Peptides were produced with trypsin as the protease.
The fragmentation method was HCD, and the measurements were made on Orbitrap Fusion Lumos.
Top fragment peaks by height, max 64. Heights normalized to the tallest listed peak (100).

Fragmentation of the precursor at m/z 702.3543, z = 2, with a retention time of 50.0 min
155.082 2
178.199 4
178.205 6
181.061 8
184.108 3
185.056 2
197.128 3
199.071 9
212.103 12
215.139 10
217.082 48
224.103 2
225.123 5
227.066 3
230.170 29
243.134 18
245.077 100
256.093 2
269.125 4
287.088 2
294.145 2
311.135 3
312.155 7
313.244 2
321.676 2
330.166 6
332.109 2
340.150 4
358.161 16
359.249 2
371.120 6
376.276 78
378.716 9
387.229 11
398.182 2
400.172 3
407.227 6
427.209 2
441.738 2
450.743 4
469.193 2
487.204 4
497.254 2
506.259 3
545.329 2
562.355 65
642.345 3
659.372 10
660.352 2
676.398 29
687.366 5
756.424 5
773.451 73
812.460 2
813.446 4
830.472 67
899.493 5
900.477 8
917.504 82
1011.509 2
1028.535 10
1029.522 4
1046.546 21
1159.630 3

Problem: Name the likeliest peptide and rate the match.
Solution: DELESGPNWK[TMT6plex]
Probability: 99%

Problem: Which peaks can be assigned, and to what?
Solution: internal GP 155.082, internal PN-CO 184.108, internal PN 212.103, internal EL-CO 215.139, a2 217.082, internal EL-H2O 225.123, b2-H2O 227.066, tag ion 230.170, internal EL 243.134, b2 245.077, internal GPN 269.125, a3 330.166, b3-H2O 340.150, b3 358.161, y1-NH3 359.249, y1 376.276, internal PNW 398.182, y5-NH3^2 407.227, y6-NH3^2 450.743, b4-H2O 469.193, b4 487.204, y2-NH3 545.329, y2 562.355, y3-NH3 659.372, y3 676.398, y4-NH3 756.424, y4 773.451, y5-NH3 813.446, y5 830.472, y6-H2O 899.493, y6-NH3 900.477, y6 917.504, y7-H2O 1028.535, y7-NH3 1029.522, y7 1046.546, y8 1159.630